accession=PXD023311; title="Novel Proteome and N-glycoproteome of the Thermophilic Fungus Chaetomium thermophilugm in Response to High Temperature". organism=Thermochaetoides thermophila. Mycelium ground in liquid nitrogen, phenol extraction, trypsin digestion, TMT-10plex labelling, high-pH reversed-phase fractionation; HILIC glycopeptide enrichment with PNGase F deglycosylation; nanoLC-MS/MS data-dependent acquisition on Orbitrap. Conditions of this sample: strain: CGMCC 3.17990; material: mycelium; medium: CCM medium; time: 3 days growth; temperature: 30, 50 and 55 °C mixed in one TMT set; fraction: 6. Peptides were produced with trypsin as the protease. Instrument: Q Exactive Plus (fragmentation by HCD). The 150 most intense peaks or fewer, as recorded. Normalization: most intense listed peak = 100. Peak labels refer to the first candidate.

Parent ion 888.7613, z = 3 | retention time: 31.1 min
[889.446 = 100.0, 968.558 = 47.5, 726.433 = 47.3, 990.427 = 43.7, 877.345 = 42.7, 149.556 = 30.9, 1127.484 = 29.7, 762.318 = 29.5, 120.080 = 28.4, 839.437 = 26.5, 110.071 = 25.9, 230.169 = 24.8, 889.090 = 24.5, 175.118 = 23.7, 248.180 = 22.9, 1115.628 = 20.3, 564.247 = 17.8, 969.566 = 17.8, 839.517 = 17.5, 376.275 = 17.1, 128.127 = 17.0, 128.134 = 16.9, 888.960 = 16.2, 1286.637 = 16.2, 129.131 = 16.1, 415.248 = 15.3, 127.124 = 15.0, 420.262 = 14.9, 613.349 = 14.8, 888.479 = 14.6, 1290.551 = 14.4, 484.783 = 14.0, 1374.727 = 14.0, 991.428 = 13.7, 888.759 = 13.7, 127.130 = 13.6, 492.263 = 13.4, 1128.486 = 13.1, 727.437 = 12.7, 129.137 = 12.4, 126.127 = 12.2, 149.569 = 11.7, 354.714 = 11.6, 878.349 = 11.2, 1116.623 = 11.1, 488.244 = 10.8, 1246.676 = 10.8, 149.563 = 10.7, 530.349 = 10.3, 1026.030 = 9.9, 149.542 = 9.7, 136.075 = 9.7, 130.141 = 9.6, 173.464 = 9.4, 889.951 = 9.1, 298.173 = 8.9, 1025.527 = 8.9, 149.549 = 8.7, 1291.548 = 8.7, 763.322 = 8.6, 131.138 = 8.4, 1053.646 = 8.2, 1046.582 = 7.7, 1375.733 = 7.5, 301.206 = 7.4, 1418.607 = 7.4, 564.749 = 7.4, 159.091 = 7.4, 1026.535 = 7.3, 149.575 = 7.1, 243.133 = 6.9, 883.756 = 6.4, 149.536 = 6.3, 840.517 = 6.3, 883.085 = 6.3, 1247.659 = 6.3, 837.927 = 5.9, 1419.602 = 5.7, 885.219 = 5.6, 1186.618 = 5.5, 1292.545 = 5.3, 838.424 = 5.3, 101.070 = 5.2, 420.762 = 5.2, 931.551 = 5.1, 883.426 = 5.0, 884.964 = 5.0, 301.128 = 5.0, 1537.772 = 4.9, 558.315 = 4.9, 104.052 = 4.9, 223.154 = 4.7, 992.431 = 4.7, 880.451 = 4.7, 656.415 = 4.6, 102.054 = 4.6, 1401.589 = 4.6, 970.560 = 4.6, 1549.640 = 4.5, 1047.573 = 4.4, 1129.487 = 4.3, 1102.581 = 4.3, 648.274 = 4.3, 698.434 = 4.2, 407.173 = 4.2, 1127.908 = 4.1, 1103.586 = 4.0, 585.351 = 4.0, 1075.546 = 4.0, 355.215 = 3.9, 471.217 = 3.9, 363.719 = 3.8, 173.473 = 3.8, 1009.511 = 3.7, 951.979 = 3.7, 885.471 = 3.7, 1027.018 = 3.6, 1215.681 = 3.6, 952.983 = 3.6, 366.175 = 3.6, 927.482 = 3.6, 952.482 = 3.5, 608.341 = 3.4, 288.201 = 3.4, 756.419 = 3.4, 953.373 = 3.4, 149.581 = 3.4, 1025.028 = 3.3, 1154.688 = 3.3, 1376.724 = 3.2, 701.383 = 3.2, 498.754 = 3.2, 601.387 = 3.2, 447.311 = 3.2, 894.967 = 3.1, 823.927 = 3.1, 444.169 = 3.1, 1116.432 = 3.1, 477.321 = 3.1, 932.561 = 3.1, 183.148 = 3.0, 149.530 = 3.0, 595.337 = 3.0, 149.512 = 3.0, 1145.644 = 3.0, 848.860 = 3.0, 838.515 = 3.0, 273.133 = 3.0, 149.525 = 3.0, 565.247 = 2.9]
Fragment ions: y1+ = 175.12; y4+ = 488.24; y5+ = 648.27; y6+ = 762.32; y7+ = 877.35; y8+ = 990.43; y9+ = 1127.48; y9++ = 564.25; y10+ = 1290.55; y11+ = 1418.61; y12+ = 1549.64; y13++ = 848.86; b1+ = 301.21; b2+ = 415.25; b4+ = 613.35; b5+ = 726.43; b6+ = 839.52; b7+ = 968.56; b8+ = 1115.63; b9+ = 1246.68; b10+ = 1374.73; b12++ = 837.93; b14++ = 951.98; y4-NH3+ = 471.22; y11-NH3+ = 1401.59; b4-H2O+ = 595.34; a4+ = 585.35; a5+ = 698.43; parent-NH3+++ = 883.09; parent+++ = 888.76; int(LE) = 243.13; int(YH-CO) = 273.13; int(YH) = 301.13; int(HID) = 366.18; int(FMQ) = 407.17; int(PTLLEF) = 701.38; imm Q = 101.07; imm E = 102.05; imm M = 104.05; imm H = 110.07; imm F = 120.08; imm Y = 136.08; whole tag = 230.17; reporter = 126.13; reporter = 127.12; reporter = 127.13; reporter = 128.13; reporter = 128.13; reporter = 129.13; reporter = 129.14; reporter = 130.14; reporter = 131.14; y9++ 13C = 564.75; y9++ 13C2 = 565.25; b5+ 13C = 727.44; y6+ 13C = 763.32; b12++ 13C = 838.42; b6+ 13C = 840.52; y7+ 13C = 878.35; parent-NH3+++ 13C = 883.43; parent-NH3+++ 13C2 = 883.76; parent+++ 13C = 889.09; b14++ 13C = 952.48; b14++ 13C2 = 952.98; b7+ 13C = 969.57; y8+ 13C = 991.43; y8+ 13C2 = 992.43; b8+ 13C = 1116.62; y9+ 13C = 1128.49; y9+ 13C2 = 1129.49; y10+ 13C = 1291.55; y10+ 13C2 = 1292.55; b10+ 13C = 1375.73; b10+ 13C2 = 1376.72; y11+ 13C = 1419.60
Assignment: (+229.16)-ANPTLLEFMQYHIDNC(+57.02)PTDR
Assignment confidence: 99%
Precursor mass error: -2.0 ppm
Bonds covered: 16 of 19
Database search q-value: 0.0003
From protein: Fatty acid synthase subunit alpha (CTHT_0037740, G0S866)
Location: 440-459
Order not shown by the fragments: P3-T4, P17-D19